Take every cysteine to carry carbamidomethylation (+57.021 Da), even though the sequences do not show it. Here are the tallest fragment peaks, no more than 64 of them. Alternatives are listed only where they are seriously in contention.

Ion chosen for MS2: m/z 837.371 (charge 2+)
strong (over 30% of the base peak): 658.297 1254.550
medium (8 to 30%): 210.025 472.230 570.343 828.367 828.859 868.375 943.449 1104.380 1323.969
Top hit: VGSDGAEDEEDARAPR - 0.60; else none of these - 0.40
Observed mass: 1672.727 Da
Ions assigned: y8++ 472.230, y5 570.343, y12++ 658.297, precursor-H2O++ 828.367, precursor-NH3++ 828.859, y8 943.449, b11 1104.380

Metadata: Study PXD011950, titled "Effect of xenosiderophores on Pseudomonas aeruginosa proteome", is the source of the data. Biological source: Pseudomonas aeruginosa PAO1. The study asks how Pseudomonas aeruginosa changes its proteome when it senses siderophores made by other microbes (xenosiderophores). PAO1 was grown under iron starvation with or without different xenosiderophores, and cell lysates were analysed by shotgun proteomics in biological triplicates. Sample conditions: strain: PAO1; material: cell lysate; medium: iron-starvation medium. Peptides were produced with trypsin as the protease. MS/MS acquired on Q Exactive.